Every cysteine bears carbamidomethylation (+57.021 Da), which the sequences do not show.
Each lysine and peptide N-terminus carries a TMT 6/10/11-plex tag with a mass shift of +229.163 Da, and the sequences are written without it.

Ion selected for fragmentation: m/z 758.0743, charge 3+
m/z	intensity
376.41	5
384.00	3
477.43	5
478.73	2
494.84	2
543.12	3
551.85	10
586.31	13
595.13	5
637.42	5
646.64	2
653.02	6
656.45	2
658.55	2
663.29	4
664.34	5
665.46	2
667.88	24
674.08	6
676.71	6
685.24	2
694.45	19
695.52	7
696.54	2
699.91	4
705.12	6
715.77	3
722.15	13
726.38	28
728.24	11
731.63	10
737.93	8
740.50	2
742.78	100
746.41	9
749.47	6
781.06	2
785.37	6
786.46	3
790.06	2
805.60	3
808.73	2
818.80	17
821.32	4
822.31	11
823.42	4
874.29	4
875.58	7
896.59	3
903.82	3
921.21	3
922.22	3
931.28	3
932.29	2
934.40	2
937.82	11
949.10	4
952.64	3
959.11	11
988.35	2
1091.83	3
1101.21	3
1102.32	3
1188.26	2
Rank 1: M(+15.99)VSTPIGGLSYVQGCTK
Reliability: 99%
Close rivals: none
Chemical formula: C93[13C]8H168N22[15N]2O30S2; Precursor error: +0.1 ppm; Intensity explained: 27%; Bond coverage: 9 of 16; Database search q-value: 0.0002; Protein: Medium-chain acyl-CoA ligase ACSF2, mitochondrial (ACSF2, Q96CM8); Precursor neutral mass: 2271.201 Da; Order taken from the database: M1-T4, P5-I6, S10-V12
Peak labels: 376.41: y1, 477.43: y2, 494.84: b8++, 586.31: y8++, 637.42: y3, 664.34: b4, 665.46: b4 13C, 694.45: y4, 695.52: y4 13C, 699.91: y11++, 726.38: b12++, 818.80: b14++, 822.31: y5, 823.42: y5 13C

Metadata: The material is from Homo sapiens. Conditions of this sample: run type: fraction series; material: hiPSC-derived pancreatic endocrine cells and adult pancreatic islets (mixed in TMT pool); extract: basic pH reversed-phase peptide fraction. The proteins had been digested by trypsin. Peptides were fragmented with CID and the spectra were recorded on Orbitrap Fusion. MS2 resolution: low (0.5 m/z tolerance).